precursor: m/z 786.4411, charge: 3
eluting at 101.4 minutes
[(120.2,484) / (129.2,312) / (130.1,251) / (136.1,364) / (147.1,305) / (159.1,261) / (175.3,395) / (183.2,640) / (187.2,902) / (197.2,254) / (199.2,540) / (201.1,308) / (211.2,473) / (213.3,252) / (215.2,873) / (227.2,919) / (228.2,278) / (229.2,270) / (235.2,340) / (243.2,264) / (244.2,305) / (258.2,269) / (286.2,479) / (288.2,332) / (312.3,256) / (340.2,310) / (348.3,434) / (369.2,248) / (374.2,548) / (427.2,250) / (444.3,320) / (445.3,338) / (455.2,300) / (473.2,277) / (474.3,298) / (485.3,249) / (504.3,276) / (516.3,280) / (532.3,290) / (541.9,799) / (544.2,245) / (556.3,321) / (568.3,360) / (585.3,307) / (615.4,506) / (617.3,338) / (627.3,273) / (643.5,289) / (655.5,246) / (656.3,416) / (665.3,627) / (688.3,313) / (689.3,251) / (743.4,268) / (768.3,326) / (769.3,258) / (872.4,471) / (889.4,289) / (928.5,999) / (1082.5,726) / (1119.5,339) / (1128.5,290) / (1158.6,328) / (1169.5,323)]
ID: TIAYIALGSNLASPLEQVNAALK (99%)
Monoisotopic mass: 2356.3002 Da
Precursor error: +0.5 ppm
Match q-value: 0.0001
Observed mass: 2356.301 Da
Stretches of unproven order: Y4-A12, P14-L15, E16-Q17, N19-L22
Peak labels: y1-H2O at 129.2, imm(Y) at 136.1, y1 at 147.1, a2 at 187.2, b2-H2O at 197.2, b2 at 215.2, y2-NH3 at 243.2, a3 at 258.2, b3 at 286.2, y5 at 516.3, y10++ at 541.9, b5-H2O at 544.2, y11++ at 585.3, y6 at 615.4, y7 or b15++ at 743.4, y8 at 872.4, y18-H2O++ at 889.4, y10 at 1082.5, y22++ at 1128.5, y11 at 1169.5

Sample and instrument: The sample originates from Salmonella phage SPN3US. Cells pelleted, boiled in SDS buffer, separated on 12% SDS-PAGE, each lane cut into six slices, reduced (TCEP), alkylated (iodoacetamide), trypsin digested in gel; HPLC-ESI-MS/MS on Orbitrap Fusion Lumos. Recorded for this sample: material: cells; medium: M9CA medium with glucose. Digest: trypsin. These spectra were measured on Orbitrap Fusion Lumos. Expect fragment mass errors of up to 0.5 m/z.